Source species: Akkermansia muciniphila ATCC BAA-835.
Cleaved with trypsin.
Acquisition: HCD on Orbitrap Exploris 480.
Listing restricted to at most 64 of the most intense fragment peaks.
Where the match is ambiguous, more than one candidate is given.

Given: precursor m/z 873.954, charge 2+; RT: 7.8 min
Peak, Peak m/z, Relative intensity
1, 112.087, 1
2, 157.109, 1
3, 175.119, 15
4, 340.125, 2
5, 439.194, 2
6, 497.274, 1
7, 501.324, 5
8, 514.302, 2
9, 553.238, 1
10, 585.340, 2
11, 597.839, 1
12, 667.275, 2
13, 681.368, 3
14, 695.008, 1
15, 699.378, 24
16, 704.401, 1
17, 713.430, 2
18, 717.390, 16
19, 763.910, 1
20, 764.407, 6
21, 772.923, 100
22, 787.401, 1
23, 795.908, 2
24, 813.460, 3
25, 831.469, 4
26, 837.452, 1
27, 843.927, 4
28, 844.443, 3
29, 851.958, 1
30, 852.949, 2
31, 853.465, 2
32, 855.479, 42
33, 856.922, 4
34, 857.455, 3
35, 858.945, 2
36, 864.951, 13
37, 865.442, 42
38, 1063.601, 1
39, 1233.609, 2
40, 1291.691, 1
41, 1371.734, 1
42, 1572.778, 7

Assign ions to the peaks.
  112.087 imm R-NH3
  157.109 y1-H2O+
  175.119 y1+
  340.125 b3+
  439.194 b4+
  497.274 y4-NH3+
  514.302 y4+
  553.238 b5+
  585.340 y5+
  597.839 y10++
  667.275 b6+
  704.401 y12++
  713.430 y6+
  764.407 y13-NH3++
  772.923 y13++
  864.951 parent-H2O++
  865.442 parent-NH3++
  1063.601 y9-NH3+
  1233.609 b11+
  1291.691 y11-NH3+
  1572.778 b14+

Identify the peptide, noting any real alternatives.
SDHVNNPNRKAPLER (prob. 99%)

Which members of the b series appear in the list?
b3, b4, b5, b6, b11 and b14.